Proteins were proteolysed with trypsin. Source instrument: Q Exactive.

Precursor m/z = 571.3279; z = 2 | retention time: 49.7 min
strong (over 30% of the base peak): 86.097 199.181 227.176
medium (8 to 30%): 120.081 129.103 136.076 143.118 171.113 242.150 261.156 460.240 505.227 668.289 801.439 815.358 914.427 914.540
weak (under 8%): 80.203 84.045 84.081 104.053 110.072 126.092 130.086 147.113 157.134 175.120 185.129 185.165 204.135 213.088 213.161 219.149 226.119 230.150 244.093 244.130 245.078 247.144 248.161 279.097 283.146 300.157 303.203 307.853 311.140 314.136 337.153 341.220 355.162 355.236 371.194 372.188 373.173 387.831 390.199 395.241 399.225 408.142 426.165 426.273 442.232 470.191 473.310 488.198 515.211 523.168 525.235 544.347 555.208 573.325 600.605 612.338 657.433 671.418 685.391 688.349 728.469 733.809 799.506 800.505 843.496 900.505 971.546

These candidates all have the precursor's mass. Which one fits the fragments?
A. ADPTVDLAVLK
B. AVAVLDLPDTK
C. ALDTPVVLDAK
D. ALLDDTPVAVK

Best fit: B

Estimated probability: 99%
Identified fragments: immonium K-NH3 84.081 | immonium L/I 86.097 | y1-H2O+ 129.103 | y1-NH3+ 130.086 | a2+ 143.118 | y1+ 147.113 | b2+ 171.113 | y2-H2O+ 230.150 | b3+ 242.150 | y2+ 248.161 | PDT internal 314.136 | b4+ 341.220 | AVLD internal 399.225 | y4-H2O+ 442.232 | y4+ 460.240 | y5+ 573.325 | y6+ 688.349 | y7+ 801.439 | y8+ 900.505 | y9+ 971.546
Probably mixed in: LIVFYDENK, 2+, precursor 570.80. Ions: b2+ 227.176 | y2+ 261.156 | y3+ 390.199 | b4+ 473.310 | y4+ 505.227 | y5+ 668.289 | y6+ 815.358 | y7+ 914.427